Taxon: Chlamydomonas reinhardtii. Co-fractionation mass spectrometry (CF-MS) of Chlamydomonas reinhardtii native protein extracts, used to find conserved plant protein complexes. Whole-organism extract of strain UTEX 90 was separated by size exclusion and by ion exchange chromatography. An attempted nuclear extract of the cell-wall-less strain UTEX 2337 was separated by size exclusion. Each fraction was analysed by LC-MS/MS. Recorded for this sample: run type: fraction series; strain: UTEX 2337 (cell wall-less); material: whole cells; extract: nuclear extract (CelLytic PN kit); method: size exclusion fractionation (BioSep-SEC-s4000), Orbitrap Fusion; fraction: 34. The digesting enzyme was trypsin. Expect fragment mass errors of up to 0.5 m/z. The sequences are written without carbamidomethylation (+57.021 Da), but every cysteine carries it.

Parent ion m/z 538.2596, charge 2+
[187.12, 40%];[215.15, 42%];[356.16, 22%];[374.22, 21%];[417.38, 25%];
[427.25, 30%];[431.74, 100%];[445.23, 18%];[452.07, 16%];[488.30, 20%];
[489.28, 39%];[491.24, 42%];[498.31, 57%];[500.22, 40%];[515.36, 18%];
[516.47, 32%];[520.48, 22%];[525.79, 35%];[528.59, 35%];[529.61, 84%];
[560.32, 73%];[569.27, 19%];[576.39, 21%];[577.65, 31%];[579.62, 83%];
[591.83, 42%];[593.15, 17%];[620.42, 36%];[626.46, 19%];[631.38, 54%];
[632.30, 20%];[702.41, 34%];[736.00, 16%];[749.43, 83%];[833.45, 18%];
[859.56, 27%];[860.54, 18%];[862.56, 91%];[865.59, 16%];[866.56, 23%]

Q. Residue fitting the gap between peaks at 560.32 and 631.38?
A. With a residue mass of 71.04, alanine (A) matches the gap of 71.06.

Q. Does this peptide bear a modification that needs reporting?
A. None.

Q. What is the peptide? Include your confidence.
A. ELMAAADAAGR
Chance of being right: 0.99

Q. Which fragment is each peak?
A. 489.28 -> y5, 560.32 -> y6 +A, 631.38 -> y7 +A, 702.41 -> y8 +A, 833.45 -> y9 +M, 445.23 -> b4, 356.16 -> b3-H2O, 427.25 -> b4-H2O, 498.31 -> b5-H2O, 569.27 -> b6-H2O, 215.15 -> a2, 488.30 -> a5, 374.22 -> y4 or b3, 417.38 -> y9++ or a4, 529.61 -> parent-H2O++, 632.30 -> y7 13C

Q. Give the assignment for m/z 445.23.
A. Identity of m/z 445.23: b4 - the first 4 residues (ELMA), charge 1+.

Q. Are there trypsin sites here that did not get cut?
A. No site was missed.

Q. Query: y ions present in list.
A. y5, y6, y7, y8 and y9.

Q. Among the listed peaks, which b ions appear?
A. b4.